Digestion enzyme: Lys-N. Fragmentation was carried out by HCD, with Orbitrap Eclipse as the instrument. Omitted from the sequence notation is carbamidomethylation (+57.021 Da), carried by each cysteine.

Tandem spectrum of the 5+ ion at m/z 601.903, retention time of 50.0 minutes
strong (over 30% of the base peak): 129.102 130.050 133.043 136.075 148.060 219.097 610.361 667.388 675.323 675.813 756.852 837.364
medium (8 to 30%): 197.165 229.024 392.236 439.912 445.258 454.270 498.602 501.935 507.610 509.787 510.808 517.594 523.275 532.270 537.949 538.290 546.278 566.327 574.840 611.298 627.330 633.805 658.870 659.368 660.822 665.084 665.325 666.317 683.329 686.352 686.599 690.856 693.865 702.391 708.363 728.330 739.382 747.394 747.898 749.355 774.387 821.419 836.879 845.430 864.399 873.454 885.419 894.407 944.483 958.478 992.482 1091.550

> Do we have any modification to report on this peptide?
No reportable modification.

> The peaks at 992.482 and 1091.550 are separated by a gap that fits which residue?
The separation is 99.068, consistent with valine (V) at residue mass 99.068.

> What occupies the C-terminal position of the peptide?
Glutamate [E].

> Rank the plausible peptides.
- KLTGIKHELQANCYEEVKDRCTLAE (confidence 99%)

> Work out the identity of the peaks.
130.050: y(1)-H2O
133.043: immonium C(cam)
136.075: immonium Y
148.060: y(1)
219.097: y(2)
445.258: b(12)+++
454.270: b(8)++
498.602: b(13)+++
510.808: b(9)++
546.278: y(9)++
566.327: b(10)-NH3++
574.840: b(10)++
610.361: b(11)++
658.870: b(12)-NH3++
659.368: b(12)-NH3++ isotope
666.317: y(11)-H2O++
667.388: b(12)++
675.323: y(11)++
747.394: b(13)++
747.898: b(13)++ isotope
749.355: y(6)
756.852: y(12)++
836.879: y(13)++
864.399: y(7)
992.482: y(8)
1091.550: y(9)

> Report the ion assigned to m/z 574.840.
m/z 574.840 is identified as b(10)++, representing the first 10 residues (KLTGIKHELQ), charge 2+.

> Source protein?
Cofilin-1 (CFL1, P23528), residues 127 to 151.

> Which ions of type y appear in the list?
y1, y2, y6, y7, y8, y9, y11, y12 and y13.